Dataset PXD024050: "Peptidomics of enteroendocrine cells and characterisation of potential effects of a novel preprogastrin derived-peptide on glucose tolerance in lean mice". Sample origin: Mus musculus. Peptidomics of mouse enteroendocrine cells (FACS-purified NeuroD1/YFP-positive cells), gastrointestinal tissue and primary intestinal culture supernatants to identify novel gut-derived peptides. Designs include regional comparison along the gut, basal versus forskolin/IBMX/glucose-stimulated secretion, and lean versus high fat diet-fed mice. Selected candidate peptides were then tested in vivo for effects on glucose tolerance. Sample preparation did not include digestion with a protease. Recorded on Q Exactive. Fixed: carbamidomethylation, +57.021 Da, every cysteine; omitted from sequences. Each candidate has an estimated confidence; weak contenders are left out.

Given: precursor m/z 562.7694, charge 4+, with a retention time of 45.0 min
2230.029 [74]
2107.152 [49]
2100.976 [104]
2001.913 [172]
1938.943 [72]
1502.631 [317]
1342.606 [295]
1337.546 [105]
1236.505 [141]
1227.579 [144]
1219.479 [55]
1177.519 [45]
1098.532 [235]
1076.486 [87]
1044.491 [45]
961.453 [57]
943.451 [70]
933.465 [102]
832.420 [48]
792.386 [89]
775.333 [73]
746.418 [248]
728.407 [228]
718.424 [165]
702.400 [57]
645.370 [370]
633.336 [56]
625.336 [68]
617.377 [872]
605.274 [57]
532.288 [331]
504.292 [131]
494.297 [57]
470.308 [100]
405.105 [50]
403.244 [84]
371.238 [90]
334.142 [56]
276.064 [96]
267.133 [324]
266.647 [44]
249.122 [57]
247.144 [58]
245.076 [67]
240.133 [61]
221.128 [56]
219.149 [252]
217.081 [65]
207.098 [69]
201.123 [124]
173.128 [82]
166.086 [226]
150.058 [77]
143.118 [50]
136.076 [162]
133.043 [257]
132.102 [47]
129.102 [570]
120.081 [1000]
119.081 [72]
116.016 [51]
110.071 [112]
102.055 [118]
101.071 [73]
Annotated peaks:
imm Q 101.071
imm E 102.055
imm F 120.081
imm C(cam) 133.043
y1 166.086
internal VT-CO 173.128
internal VT 201.123
internal DE-CO 217.081
a2 219.149
internal DE 245.076
b2 247.144
y2-H2O 249.122
b4²⁺ 266.647
y2 267.133
internal CD 276.064
b3 403.244
internal CDE 405.105
y4 494.297
a4 504.292
b4 532.288
a5 617.377
y5 625.336
b5 645.370
a6 718.424
b6-H2O 728.407
b6 746.418
y9 1098.532
y10 1227.579
y11 1342.606
y12 1502.631
y16 2001.913
y17 2100.976
Possible identities:
- FVREITCDEGCQKMKVTF (confidence 0.99)
Elemental formula: C96H154N26O30S3
Precursor error: -0.1 ppm
Share of listed intensity explained: 70%
Bond coverage: 13 of 17
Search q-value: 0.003
Order not shown by the fragments: G10-K13, K15-V16